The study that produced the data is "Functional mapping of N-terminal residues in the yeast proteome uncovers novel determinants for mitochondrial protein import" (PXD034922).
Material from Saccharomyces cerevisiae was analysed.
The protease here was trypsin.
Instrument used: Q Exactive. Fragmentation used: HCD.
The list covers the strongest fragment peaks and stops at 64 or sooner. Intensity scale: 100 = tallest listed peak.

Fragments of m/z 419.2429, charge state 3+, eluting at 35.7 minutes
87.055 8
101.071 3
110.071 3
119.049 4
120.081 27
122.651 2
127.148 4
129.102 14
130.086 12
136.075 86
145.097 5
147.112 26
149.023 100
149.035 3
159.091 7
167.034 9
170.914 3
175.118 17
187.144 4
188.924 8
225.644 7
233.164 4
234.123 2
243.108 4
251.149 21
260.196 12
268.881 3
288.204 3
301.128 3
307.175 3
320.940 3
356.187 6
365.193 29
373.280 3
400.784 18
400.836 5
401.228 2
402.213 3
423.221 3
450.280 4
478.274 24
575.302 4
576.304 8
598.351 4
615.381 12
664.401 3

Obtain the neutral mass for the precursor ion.
Subtract 1.00728 from the m/z and multiply the result by 3: 1254.707 Da.

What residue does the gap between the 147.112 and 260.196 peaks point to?
Difference 113.084, in line with leucine or isoleucine (L/I) (residue mass 113.084).

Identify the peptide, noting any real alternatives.
IHNIYNQLLK [0.99]

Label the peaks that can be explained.
87.055,imm(N)
101.071,imm(Q)
110.071,imm(H)
129.102,y1-H2O
130.086,y1-NH3
136.075,imm(Y)
147.112,y1
187.144,y3++
243.108,int NQ
251.149,b2
260.196,y2
365.193,b3
373.280,y3
450.280,a4
478.274,b4
598.351,y5-NH3
615.381,y5

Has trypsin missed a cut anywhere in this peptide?
No missed cleavages.